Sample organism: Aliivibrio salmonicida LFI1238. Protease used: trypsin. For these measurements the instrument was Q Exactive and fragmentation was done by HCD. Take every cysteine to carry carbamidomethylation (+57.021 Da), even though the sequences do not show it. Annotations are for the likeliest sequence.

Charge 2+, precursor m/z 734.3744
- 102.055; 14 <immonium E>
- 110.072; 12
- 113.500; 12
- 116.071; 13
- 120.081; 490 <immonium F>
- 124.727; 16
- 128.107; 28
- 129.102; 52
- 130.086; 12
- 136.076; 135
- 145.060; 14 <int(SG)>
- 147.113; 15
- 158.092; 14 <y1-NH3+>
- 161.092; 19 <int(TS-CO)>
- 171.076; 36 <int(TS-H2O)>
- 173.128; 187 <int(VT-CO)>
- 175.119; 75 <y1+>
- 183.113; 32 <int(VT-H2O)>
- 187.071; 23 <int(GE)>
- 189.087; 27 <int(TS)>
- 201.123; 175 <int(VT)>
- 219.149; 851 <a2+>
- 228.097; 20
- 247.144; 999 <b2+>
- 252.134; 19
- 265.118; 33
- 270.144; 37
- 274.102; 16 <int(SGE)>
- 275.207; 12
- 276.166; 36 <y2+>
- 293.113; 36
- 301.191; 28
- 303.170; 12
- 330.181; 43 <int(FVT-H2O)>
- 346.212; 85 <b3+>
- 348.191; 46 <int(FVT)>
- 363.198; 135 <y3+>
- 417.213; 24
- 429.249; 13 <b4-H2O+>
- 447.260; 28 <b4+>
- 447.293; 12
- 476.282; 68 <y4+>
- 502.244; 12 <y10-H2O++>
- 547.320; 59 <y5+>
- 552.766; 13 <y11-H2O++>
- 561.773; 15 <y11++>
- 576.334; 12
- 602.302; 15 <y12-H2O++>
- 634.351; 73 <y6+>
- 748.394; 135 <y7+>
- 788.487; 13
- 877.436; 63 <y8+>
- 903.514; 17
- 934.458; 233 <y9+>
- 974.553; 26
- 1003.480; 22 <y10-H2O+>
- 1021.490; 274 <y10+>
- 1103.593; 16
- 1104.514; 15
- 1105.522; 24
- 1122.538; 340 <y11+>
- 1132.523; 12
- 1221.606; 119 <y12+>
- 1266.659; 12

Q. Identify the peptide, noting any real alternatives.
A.
#1 VFVTSGENSALSTR (prob. 99%)

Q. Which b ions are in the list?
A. b2, b3 and b4.

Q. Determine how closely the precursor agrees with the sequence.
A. The theoretical m/z is 734.3755, which gives an error of -1.5 ppm.